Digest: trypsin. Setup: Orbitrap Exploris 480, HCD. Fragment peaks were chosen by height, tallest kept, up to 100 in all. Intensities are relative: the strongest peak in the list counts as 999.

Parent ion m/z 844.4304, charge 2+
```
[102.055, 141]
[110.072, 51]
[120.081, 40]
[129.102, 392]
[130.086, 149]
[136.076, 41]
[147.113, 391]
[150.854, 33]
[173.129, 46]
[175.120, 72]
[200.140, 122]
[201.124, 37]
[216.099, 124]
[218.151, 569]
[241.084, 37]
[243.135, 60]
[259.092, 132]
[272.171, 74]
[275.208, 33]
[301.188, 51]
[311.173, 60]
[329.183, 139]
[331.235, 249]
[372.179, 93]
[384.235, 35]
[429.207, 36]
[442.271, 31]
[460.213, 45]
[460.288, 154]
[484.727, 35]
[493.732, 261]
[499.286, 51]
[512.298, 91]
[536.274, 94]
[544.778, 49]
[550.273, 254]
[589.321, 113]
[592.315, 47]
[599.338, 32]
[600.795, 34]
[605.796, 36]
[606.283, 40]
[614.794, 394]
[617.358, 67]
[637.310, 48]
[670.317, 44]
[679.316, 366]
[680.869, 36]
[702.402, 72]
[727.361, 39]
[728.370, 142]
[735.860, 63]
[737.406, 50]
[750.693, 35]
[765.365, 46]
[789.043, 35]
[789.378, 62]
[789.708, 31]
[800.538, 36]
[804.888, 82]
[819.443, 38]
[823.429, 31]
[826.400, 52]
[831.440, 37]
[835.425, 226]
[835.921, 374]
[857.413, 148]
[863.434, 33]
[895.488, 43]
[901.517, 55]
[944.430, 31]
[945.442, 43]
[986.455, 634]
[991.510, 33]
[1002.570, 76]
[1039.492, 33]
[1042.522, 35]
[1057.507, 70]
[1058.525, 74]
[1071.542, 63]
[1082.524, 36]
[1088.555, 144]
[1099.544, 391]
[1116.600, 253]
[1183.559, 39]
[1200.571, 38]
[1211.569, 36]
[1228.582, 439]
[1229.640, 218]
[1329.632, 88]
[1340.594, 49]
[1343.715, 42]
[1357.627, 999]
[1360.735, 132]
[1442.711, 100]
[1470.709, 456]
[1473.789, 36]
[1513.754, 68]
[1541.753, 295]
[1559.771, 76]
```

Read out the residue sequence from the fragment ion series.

The precursor m/z of 844.4304 at charge 2+ translates to a neutral mass of 1686.846 Da.

y ladder, starting at 19.018 for water plus a proton, read from the C-terminus:
y1 147.113: +128.095 = K
y2 218.151: +71.038 = A
y3 331.235: +113.084 = L/I
y5 589.321: +258.086 = a mass that would fit E + E
y6 702.402: +113.081 = L/I
y7 831.440: +129.038 = E
Remaining mass between the last y ion and MH+: 856.41 = a gap (residues unknown)

The b series goes from the N-terminus, and its starting value is a proton (1.007):
b 384.235: +383.228 = a gap (residues unknown)
b 512.298: +128.063 = Q
b 728.370: +216.072 = maybe D + T, or E + S; order not shown
b 857.413: +129.043 = E
b 986.455: +129.042 = E
b 1099.544: +113.089 = L/I
b 1228.582: +129.038 = E
b 1357.627: +129.045 = E
b 1470.709: +113.082 = L/I
b 1541.753: +71.044 = A
Final b -> MH+ less water: 128.09 = K

From these steps alone: (383.228 Da)Q(216.072 Da)EELEELAK. Any L could be I.

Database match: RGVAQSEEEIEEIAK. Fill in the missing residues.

- RGVA: calculated 383.228, observed 383.228
- SE: calculated 216.075, observed 216.072
Peptide mass: 1686.842 Da (calculated).

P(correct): 0.99
Marked peaks: y1 = 147.113 | y2 = 218.151 | y3 = 331.235 | y5 = 589.321 | y6 = 702.402 | y7 = 831.440 | b4 = 384.235 | b5 = 512.298 | b7 = 728.370 | b8 = 857.413 | b8++ = 429.207 | b9 = 986.455 | b9++ = 493.732 | b10 = 1099.544 | b10++ = 550.273 | b11 = 1228.582 | b11++ = 614.794 | b12 = 1357.627 | b12++ = 679.316 | b13 = 1470.709 | b13++ = 735.860 | b14 = 1541.753 | y1-H2O = 129.102 | y1-NH3 = 130.086 | y2-H2O = 200.140 | y2-NH3 = 201.124 | y4-H2O = 442.271 | y14-H2O = 1513.754 | b9-H2O++ = 484.727 | b11-H2O++ = 605.796 | b11-NH3++ = 606.283 | b12-NH3 = 1340.594 | b12-H2O++ = 670.317 | a10 = 1071.542 | a12 = 1329.632 | a13 = 1442.711 | p-H2O++ = 835.425 | p-NH3++ = 835.921 | EE-H2O internal = 241.084 | EI internal = 243.135 | EE internal = 259.092 | EEI internal = 372.179 | immonium E = 102.055
Likely interfering peptide: NTLMINTNAVNIDKK/2 at m/z 844.96, with b2 = 216.099 | y2 = 275.208 | b3 = 329.183 | y8 = 901.517 | y10 = 1116.600 | y12 = 1360.735